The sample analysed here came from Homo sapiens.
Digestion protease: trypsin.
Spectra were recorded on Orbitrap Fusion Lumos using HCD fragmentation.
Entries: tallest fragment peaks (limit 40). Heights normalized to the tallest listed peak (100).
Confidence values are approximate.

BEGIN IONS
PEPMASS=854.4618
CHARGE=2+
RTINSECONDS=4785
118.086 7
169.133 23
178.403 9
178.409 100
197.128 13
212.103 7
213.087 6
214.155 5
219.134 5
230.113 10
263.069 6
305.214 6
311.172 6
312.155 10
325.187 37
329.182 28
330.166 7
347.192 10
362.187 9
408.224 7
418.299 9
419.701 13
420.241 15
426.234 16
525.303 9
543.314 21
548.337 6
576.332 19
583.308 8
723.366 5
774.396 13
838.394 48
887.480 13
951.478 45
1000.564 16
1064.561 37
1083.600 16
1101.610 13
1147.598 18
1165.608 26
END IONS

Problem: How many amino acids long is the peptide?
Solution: A total of 13 residues.

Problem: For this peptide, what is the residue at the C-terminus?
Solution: V (valine).

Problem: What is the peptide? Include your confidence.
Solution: (+304.21)-DGVM(+15.99)DLLTPVQTV
Certainty: confident

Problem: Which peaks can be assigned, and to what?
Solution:
838.394 → b5
951.478 → b6
325.187 → internal PVQ
1064.561 → b7
329.182 → y3-H2O
1165.608 → b8
169.133 → internal PV-CO
543.314 → y5
576.332 → b3
1147.598 → b8-H2O
1000.564 → b7-CH4SO
426.234 → internal TPVQ
420.241 → b1
1101.610 → b8-CH4SO
197.128 → internal PV
887.480 → b6-CH4SO
774.396 → b5-CH4SO
230.113 → internal QT
347.192 → y3
525.303 → y5-H2O
330.166 → y3-NH3
118.086 → y1
212.103 → internal QT-H2O
548.337 → a3
305.214 → intact tag
263.069 → internal M(+15.99)D
723.366 → b4
219.134 → y2